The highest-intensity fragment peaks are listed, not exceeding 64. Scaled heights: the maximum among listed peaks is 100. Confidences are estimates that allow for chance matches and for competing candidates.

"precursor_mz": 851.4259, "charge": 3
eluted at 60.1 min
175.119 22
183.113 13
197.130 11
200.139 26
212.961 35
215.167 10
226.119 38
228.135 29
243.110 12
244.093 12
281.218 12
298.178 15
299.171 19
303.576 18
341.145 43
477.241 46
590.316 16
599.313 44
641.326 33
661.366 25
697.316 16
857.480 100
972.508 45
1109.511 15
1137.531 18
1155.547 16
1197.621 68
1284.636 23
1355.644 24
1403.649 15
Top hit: LGAGGGLDPGSADSLSPQDPVALGSSAR
Assignment confidence: 0.90
Calculated monoisotopic mass: 2551.2514 Da
Mass error: +1.7 ppm
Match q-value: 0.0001
Source protein: RAB11-binding protein RELCH (RELCH, A0A3Q1M6S1)
Taxon: Bos taurus
Measured neutral mass: 2551.256 Da
Stretches of unproven order: L1-G4, G5-D8, P9-L15, P17-Q18, P20-V21, G24-A27
Assignments:
175.119 22 y1
183.113 13 unknown
197.130 11 unknown
200.139 26 unknown
212.961 35 unknown
215.167 10 unknown
226.119 38 internal-PQ
228.135 29 internal-GGL
243.110 12 internal-GAGG
244.093 12 internal-QD
281.218 12 unknown
298.178 15 internal-LSP
299.171 19 b4
303.576 18 unknown
341.145 43 internal-PQD
477.241 46 y5
590.316 16 y6
599.313 44 y12²⁺
641.326 33 b8
661.366 25 y7
697.316 16 unknown
857.480 100 y9
972.508 45 y10
1109.511 15 unknown
1137.531 18 b14-H2O
1155.547 16 unknown
1197.621 68 y12
1284.636 23 y13
1355.644 24 b16
1403.649 15 unknown

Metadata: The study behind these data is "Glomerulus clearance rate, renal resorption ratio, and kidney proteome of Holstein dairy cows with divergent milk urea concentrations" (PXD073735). The sample derives from Bos taurus. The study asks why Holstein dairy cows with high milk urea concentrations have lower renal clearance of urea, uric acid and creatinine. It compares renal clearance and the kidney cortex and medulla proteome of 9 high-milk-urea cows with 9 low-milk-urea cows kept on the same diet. Conditions of this sample: strain: German Holstein; material: kidney cortex and medulla; medium: total mixed ration, 15% crude protein. Proteins were cut into peptides with trypsin. Acquired on Q Exactive HF.